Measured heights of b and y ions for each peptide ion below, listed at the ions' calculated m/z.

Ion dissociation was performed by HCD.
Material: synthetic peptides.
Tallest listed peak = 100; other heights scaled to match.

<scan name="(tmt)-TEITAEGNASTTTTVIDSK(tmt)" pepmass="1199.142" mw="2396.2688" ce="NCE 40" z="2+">
<masses>463.308 460.260 573.345 376.276 674.392 745.429 874.472 578.335 691.419 331.218 1045.536 1116.573 931.493 790.487 891.535 1093.630 1203.605 1281.710 1352.747 1523.811 1194.678</masses>
<heights>100 99 50 49 39 30 29 28 28 25 22 17 16 15 15 8 8 6 6 6 5</heights>
<ion>"y2" "b2" "b3" "y1" "b4" "b5" "b6" "y3" "y4" "b1" "b8" "b9" "b7" "y5" "y6" "y8" "b10" "y10" "y11" "y13" "y9"</ion>
</scan>

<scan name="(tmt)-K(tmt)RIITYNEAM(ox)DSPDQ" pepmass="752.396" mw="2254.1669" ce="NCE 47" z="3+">
<masses>262.103 147.076 674.429 359.156 738.951 372.268 617.408 535.876 774.469 587.428 485.352 294.218 428.810 446.188 743.529 1347.851</masses>
<heights>100 91 82 66 62 27 24 20 18 14 12 7 7 3 3 2</heights>
<ion>"y2" "y1" "b7 2+" "y3" "b8 2+" "b2 2+" "b6 2+" "b5 2+" "b9 2+" "b1" "b4 2+" "b1 2+" "b3 2+" "y4" "b2" "b7"</ion>
</scan>

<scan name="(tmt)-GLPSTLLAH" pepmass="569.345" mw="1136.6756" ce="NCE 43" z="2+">
<masses>156.077 685.408 400.276 798.492 227.114 287.192 584.361 911.576 340.198 497.328 982.613</masses>
<heights>100 55 49 29 21 15 15 8 2 2 2</heights>
<ion>"y1" "b5" "b2" "b6" "y2" "b1" "b4" "b7" "y3" "b3" "b8"</ion>
</scan>

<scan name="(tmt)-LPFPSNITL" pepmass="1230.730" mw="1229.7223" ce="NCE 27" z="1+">
<masses>888.483 587.375 343.254 644.361 998.587 885.503 1099.635 771.460 440.307 791.430 684.428</masses>
<heights>100 80 57 51 30 19 14 9 7 5 1</heights>
<ion>"y8" "b3" "b1" "y6" "b7" "b6" "b8" "b5" "b2" "y7" "b4"</ion>
</scan>

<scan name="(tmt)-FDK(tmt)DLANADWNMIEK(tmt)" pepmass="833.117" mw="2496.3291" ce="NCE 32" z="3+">
<masses>724.893 376.276 874.954 482.779 505.318 618.402 863.486 1049.565 940.474 631.861 749.443 817.933 667.379 574.839 1164.592 539.321 492.266 1003.543 1061.538 1533.793 964.550 1061.056 1349.672 1448.779 997.016 425.265</masses>
<heights>100 68 55 42 38 31 27 27 25 23 23 23 19 15 13 12 11 10 10 7 6 6 6 6 5 3</heights>
<ion>"b9 2+" "y1" "b11 2+" "b4 2+" "y2" "y3" "y5" "y6" "b12 2+" "b7 2+" "y4" "b10 2+" "b8 2+" "b6 2+" "y7" "b5 2+" "b2" "y13 2+" "b14 2+" "y11" "b4" "y14 2+" "y9" "b9" "b13 2+" "b3 2+"</ion>
</scan>

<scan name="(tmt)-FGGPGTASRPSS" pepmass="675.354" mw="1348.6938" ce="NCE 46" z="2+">
<masses>491.282 645.356 746.403 377.239 290.135 434.260 973.470 817.441 859.427 904.473 193.082 446.236 604.305 588.334 916.448 530.790 705.353 533.268 762.374</masses>
<heights>100 58 48 46 43 41 31 20 20 18 13 13 10 9 9 8 6 5 5</heights>
<ion>"b3" "b5" "b6" "b1" "y3" "b2" "y11" "b7" "y9" "b8" "y2" "y4" "y6" "b4" "y10" "b9 2+" "y7" "y5" "y8"</ion>
</scan>

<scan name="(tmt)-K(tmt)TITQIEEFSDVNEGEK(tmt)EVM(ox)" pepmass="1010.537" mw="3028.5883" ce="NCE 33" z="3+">
<masses>701.421 636.900 875.985 515.837 572.379 774.956 166.053 937.486 818.472 451.807 925.519 1180.572 401.284 587.428 1030.666 265.122 751.422 1066.529 344.742 982.541 1143.750 1272.793 801.560 880.465 1047.062 1401.835 1279.640 1394.667 1481.699 294.218</masses>
<heights>100 68 67 62 40 25 19 19 17 13 13 13 10 9 9 8 8 8 6 6 6 6 5 5 5 5 3 3 3 2</heights>
<ion>"b8 2+" "b7 2+" "b11 2+" "b5 2+" "b6 2+" "b9 2+" "y1" "y6" "b10 2+" "b4 2+" "b12 2+" "y8" "b3 2+" "b1" "b5" "y2" "y4" "y7" "b2 2+" "b13 2+" "b6" "b7" "b3" "y5" "b14 2+" "b8" "y9" "y10" "y11" "b1 2+"</ion>
</scan>

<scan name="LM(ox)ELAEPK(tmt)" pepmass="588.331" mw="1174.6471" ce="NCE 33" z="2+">
<masses>473.328 390.169 673.408 261.127 602.371 915.535 376.276 786.492 503.253 574.291 703.333</masses>
<heights>100 37 32 19 18 15 10 9 6 3 1</heights>
<ion>"y2" "b3" "y4" "b2" "y3" "y6" "y1" "y5" "b4" "b5" "b6"</ion>
</scan>

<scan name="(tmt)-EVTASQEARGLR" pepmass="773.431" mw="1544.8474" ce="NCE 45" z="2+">
<masses>359.213 175.119 458.281 559.329 630.366 345.224 717.398 974.499 845.457 572.363 1045.536 601.322 1187.649 288.203 987.533 686.375 1088.581 594.328 629.833 916.496 501.326 701.405 1258.659</masses>
<heights>100 37 36 32 27 20 19 15 13 8 7 6 5 4 4 3 3 2 2 2 1 1 1</heights>
<ion>"b1" "y1" "b2" "b3" "b4" "y3" "b5" "b7" "b6" "y5" "b8" "b9 2+" "y11" "y2" "y9" "b11 2+" "y10" "y11 2+" "b10 2+" "y8" "y4" "y6" "b10"</ion>
</scan>

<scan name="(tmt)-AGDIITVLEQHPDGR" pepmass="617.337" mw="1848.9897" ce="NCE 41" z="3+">
<masses>473.256 586.340 232.140 444.220 699.424 800.472 838.380 581.279 951.464 709.338 899.540 175.119 1151.580 347.167 291.143 301.207 1050.533 358.229 1012.624 1141.667 476.236</masses>
<heights>100 76 69 39 31 25 15 14 13 11 8 7 6 5 4 4 4 3 3 3 1</heights>
<ion>"b3" "b4" "y2" "y4" "b5" "b6" "y7" "y5" "y8" "y6" "b7" "y1" "y10" "y3" "y5 2+" "b1" "y9" "b2" "b8" "b9" "y8 2+"</ion>
</scan>

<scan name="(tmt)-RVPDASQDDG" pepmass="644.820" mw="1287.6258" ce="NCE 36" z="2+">
<masses>549.791 607.304 697.419 386.271 492.277 428.248 191.066 384.732 855.489 485.340 434.152 768.457 804.301 983.547 306.093</masses>
<heights>100 87 21 20 19 16 9 9 8 7 4 4 4 4 2</heights>
<ion>"b8 2+" "b9 2+" "b4" "b1" "b7 2+" "b6 2+" "y2" "b5 2+" "b6" "b2" "y4" "b5" "y8" "b7" "y3"</ion>
</scan>